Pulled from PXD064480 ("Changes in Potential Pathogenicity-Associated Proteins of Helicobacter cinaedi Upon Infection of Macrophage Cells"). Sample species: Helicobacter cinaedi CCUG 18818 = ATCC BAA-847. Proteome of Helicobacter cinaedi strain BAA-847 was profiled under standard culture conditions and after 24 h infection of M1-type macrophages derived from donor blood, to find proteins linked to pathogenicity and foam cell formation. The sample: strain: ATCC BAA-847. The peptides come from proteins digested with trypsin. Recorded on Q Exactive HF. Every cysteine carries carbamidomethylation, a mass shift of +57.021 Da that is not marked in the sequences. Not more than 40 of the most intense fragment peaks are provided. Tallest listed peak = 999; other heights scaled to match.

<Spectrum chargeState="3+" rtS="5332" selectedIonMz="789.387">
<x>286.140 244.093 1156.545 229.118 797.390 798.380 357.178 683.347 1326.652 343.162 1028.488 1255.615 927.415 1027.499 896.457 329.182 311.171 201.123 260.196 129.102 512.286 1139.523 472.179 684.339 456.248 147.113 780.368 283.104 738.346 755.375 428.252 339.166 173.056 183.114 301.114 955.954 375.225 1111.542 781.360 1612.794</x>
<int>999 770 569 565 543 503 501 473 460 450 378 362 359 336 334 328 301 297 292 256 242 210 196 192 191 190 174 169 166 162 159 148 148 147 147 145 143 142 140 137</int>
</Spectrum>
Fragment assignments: 147.113 = y1 +K, 260.196 = y2 +L, 375.225 = y3 +D, 512.286 = y4 +H, 683.347 = y6 +GN, 797.390 = y7 +N, 896.457 = y8 +V, 1027.499 = y9 +M, 1156.545 = y10 +E, 1255.615 = y11 +V, 1326.652 = y12 +A, 955.954 = y18^2+, 229.118 = b2 +ID, 286.140 = b3 +G, 357.178 = b4 +A, 456.248 = b5 +V, 755.375 = b8 +GNQ, 927.415 = b10 +GD, 1111.542 = b12 +IA, 129.102 = y1-H2O, 780.368 = y7-NH3, 1139.523 = y10-NH3, 339.166 = b4-H2O, 738.346 = b8-NH3, 201.123 = a2, 329.182 = a4, 428.252 = a5, 173.056 = int(DG), 244.093 = int(DGA), 301.114 = int(QGD), 343.162 = int(DGAV)
Leading candidate: IDGAVGNQGDIAVEMVNGNHDLK (confidence 99%)
PTMs: none
Matched intensity: 83%
Cleavages seen: 17 of 22
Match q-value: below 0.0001
Source protein: Flagellin (flaA_1, A0AAI8MLL7)
Protein positions: 311-333
Neutral mass: 2365.139 Da